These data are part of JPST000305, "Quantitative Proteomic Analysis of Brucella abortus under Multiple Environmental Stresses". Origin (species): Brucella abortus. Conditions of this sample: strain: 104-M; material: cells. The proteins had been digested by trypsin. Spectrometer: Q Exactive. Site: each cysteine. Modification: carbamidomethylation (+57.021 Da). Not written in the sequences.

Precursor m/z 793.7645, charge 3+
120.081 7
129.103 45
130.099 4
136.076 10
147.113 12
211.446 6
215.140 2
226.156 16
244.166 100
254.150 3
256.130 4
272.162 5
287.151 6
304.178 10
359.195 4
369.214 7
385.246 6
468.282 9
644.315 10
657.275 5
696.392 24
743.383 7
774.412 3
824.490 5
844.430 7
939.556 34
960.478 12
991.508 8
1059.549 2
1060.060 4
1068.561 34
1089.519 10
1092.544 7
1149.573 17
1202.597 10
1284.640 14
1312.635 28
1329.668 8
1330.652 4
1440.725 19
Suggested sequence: FRPQDVTFTGYKPGTIVIDPK
Confidence: almost certain
Other possibilities: n/a
Molecular formula: C111H171N27O31
Precursor error: +3.5 ppm
Intensity explained: 83%
Bonds covered: 12 of 20
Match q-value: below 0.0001
Protein: L,D-TPase catalytic domain-containing protein (BruAb1_1142, Q57D03)
Position in protein: 80-100
Species: Brucella abortus
Neutral mass: 2378.272 Da
Peak assignments:
120.081 7 Imm-F
129.103 45 y1-H2O
130.099 4 unassigned
136.076 10 Imm-Y
147.113 12 y1
211.446 6 unassigned
215.140 2 int TI
226.156 16 y2-H2O
244.166 100 y2
254.150 3 int GTI-H2O
256.130 4 int PGT
272.162 5 int GTI
287.151 6 b2-NH3
304.178 10 b2
359.195 4 y3
369.214 7 int PGTI
385.246 6 unassigned
468.282 9 int PGTIV
644.315 10 b5
657.275 5 unassigned
696.392 24 unassigned
743.383 7 b6
774.412 3 unassigned
824.490 5 y8-H2O
844.430 7 b7
939.556 34 y9
960.478 12 unassigned
991.508 8 b8
1059.549 2 b19-H2O++
1060.060 4 b19-NH3++
1068.561 34 b19++
1089.519 10 unassigned
1092.544 7 b9
1149.573 17 b10
1202.597 10 unassigned
1284.640 14 a11
1312.635 28 b11
1329.668 8 unassigned
1330.652 4 unassigned
1440.725 19 b12